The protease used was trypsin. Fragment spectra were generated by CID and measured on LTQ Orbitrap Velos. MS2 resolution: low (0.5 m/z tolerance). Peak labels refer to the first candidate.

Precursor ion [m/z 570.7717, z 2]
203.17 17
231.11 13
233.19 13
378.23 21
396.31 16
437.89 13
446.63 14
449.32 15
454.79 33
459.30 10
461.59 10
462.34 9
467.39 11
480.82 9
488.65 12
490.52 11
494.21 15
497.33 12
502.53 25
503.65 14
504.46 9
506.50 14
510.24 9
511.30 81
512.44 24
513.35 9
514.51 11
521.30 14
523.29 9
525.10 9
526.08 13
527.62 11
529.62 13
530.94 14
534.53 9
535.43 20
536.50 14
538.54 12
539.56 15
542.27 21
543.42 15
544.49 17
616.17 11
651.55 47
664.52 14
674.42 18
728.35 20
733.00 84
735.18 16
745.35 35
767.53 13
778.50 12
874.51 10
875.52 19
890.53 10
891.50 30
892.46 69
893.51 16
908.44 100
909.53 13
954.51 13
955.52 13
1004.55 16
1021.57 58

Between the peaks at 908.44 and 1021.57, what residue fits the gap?
The match is leucine or isoleucine (L/I): gap 113.13, residue mass 113.08.

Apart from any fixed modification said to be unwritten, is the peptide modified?
Modifications to report: none.

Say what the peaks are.
203.17 [a2], 231.11 [b2], 233.19 [y2], 378.23 [y3-H2O], 396.31 [y3], 449.32 [y4-H2O], 459.30 [b4], 467.39 [y4], 542.27 [b5-H2O], 674.42 [b6], 728.35 [b7-NH3], 745.35 [b7], 890.53 [b8-H2O], 908.44 [b8], 909.53 [b8 M+1], 1004.55 [b9-NH3], 1021.57 [b9]

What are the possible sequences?
VMNNTNAYLT
Confidence in the match: 0.99

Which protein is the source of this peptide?
Single-stranded DNA-binding protein (mhp306, Q600Z7, Mesomycoplasma hyopneumoniae), residues 81 to 90.